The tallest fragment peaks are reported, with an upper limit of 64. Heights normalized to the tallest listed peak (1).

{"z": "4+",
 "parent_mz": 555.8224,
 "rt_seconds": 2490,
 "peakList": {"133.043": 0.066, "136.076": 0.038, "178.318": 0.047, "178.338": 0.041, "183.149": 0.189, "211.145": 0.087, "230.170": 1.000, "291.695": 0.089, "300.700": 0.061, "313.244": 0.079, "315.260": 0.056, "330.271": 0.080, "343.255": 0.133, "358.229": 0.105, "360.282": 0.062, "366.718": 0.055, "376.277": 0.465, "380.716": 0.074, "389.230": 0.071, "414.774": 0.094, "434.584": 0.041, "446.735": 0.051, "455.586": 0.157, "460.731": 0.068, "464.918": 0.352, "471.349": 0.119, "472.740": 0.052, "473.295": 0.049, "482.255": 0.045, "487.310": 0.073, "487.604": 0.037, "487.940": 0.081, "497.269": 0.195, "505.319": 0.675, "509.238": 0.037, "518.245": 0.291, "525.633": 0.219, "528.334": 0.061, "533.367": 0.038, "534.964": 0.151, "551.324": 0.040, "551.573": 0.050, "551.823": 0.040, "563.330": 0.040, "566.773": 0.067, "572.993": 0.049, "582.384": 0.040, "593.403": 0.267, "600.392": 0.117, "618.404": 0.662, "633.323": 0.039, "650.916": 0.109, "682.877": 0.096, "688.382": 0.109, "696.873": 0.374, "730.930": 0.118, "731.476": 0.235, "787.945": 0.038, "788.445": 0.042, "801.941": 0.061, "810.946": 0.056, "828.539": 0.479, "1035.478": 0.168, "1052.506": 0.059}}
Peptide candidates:
1. LK[TMT6plex]EC[Carbamidomethyl]C[Carbamidomethyl]DK[TMT6plex]PLLEK[TMT6plex]: near certain
PTMs: a TMT 6/10/11-plex tag on K2, carbamidomethylation on C4, carbamidomethylation on C5, a TMT 6/10/11-plex tag on K7 and a TMT 6/10/11-plex tag on K12
Chemical formula: C89[13C]12H173N20[15N]3O27S2
Theoretical neutral mass: 2219.2626 Da
Error: -1.0 ppm
Share of listed intensity explained: 75%
Residues the ladder does not order: L1-K2
Annotated peaks: cleaved tag (230.17) | y2 (505.32) | y3 (618.40) | y5 (828.54) | y1 (376.28) | b7^2 (696.87) | b7^3 (464.92) | b6^2 (518.25) | y6^2 (593.40) | b8^3 (497.27) | PL-CO internal (183.15) | b6 (1035.48) | b9^3 (534.96) | b2 (471.35) | y8^2 (730.93) | b3 (600.39) | y7^2 (650.92) | y5^2 (414.77) | b3-H2O^2 (291.70) | PL internal (211.15) | b4^2 (380.72) | y2-H2O (487.31) | b5^2 (460.73) | C(cam) immonium (133.04) | b9^2 (801.94) | b3^2 (300.70) | y9^2 (810.95) | precursor-H2O^4 13C (551.57) | DK[TMT6plex] internal (473.30) | b3-H2O (582.38) | precursor-H2O^4 13C2 (551.82) | precursor-H2O^4 (551.32) | C[Carbamidomethyl]DK[TMT6plex] internal (633.32) | b6-H2O^2 (509.24)

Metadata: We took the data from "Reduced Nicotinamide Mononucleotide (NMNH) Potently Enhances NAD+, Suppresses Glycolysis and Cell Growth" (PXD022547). This sample is of Homo sapiens origin. Recorded for this sample: material: cultured cells. The proteins were cleaved with trypsin. Instrument and fragmentation method: Orbitrap Fusion Lumos, HCD.